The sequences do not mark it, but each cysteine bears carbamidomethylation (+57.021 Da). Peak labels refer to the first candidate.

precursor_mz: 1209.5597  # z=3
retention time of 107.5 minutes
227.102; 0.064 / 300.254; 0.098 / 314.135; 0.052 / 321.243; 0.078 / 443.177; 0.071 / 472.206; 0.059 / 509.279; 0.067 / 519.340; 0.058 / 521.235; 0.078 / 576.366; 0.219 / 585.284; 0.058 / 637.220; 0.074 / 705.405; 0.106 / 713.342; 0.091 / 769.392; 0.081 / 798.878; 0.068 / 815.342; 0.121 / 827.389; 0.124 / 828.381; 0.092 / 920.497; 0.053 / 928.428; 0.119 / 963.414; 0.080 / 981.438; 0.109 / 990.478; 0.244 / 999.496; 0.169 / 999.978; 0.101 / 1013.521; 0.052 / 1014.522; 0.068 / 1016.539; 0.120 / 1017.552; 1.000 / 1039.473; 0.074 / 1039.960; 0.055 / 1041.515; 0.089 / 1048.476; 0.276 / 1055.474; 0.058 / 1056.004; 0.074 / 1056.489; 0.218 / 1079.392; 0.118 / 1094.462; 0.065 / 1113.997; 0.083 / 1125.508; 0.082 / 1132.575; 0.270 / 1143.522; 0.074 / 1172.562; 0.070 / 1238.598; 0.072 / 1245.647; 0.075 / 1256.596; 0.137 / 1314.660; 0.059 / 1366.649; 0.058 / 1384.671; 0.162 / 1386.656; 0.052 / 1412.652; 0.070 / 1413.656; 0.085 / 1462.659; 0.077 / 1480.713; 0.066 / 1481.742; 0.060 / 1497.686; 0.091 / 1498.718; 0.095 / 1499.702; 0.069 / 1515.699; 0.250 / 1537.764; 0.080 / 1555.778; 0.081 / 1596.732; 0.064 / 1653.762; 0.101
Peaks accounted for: PE internal at 227.102; PES internal at 314.135; y3+ at 321.243; PESE internal at 443.177; PSTGE internal at 472.206; y10++ at 509.279; y5+ at 519.340; y6+ at 576.366; PSTGEL internal at 585.284; y7+ at 705.405; y15++ at 798.878; b8+ at 815.342; y16++ at 827.389; y9+ at 920.497; b9+ at 928.428; y20-H3PO4++ at 999.496; y10+ at 1017.552; b10-NH3+ at 1039.473; y20-NH3++ at 1039.960; y20++ at 1048.476; b10+ at 1056.489; b11-H2O+ at 1125.508; y11+ at 1132.575; b11+ at 1143.522; b12-H2O+ at 1238.598; y12+ at 1245.647; b12+ at 1256.596; y13-H3PO4+ at 1314.660; b13-H2O+ at 1366.649; b13+ at 1384.671; y13+ at 1412.652; y13+ isotope at 1413.656; y27-NH3++ at 1462.659; y14+ at 1499.702; y16-H3PO4+ at 1555.778; y15+ at 1596.732; y16+ at 1653.762
Top hit: EVDPSTGELQSLQM[+15.9949]PESEGPSS[+79.9663]LDPSQEGPTGLK[+4.0251] (confidence 65%) / EVDPSTGELQSLQM[+15.9949]PESEGPS[+79.9663]SLDPSQEGPTGLK[+4.0251] (confidence 20%)
Same sequence; the site is what is uncertain.
Protein's organism: Homo sapiens
Measured neutral mass: 3625.657 Da

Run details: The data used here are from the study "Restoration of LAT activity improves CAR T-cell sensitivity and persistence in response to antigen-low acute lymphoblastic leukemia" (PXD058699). The sample derives from Homo sapiens. The sample: strain: Jurkat (CD22BBz CAR clone) co-incubated with NALM6; material: cells; time: 15 min co-incubation; extract: phosphopeptides (TiO2 and Fe-NTA enrichment); fraction: high pH fraction 5. Enzyme: trypsin. Instrument: Q Exactive HF-X; fragmentation: HCD.